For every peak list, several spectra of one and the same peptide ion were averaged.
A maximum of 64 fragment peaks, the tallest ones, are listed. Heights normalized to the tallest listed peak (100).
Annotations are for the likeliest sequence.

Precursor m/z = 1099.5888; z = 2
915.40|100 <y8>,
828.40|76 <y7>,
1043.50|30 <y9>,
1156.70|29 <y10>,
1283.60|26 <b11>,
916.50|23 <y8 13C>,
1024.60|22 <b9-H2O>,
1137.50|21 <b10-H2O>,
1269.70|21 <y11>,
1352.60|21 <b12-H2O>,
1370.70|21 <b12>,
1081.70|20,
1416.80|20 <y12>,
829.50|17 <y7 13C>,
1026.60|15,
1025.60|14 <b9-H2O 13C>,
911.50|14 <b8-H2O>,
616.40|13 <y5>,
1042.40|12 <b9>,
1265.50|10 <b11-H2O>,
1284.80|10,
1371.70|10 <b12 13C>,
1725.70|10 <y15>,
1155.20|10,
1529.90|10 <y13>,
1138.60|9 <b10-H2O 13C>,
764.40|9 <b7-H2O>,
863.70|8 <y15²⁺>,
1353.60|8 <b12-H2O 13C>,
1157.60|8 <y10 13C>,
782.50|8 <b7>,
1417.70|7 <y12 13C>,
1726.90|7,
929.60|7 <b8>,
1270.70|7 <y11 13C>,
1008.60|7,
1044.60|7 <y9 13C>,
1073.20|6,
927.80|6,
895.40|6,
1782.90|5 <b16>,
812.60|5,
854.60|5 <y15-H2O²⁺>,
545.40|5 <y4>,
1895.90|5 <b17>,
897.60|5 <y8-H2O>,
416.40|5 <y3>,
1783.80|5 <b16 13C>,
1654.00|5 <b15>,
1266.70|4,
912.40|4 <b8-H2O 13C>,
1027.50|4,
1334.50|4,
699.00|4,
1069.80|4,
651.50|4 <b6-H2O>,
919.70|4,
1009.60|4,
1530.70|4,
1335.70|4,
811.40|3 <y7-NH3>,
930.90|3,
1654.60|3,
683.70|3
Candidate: ETIEPVLFLLQSPDAEIQR (prob. 99%)
Mods: none
Matched intensity: 82%
Species: Schizosaccharomyces pombe
Residues whose order the peaks leave open: E1-E4, P5-V6, P13-D14, Q18-R19

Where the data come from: Sample: Schizosaccharomyces pombe. Precursor fragmentation: CID. Fragments were measured at unit resolution, so match them within 0.5 m/z.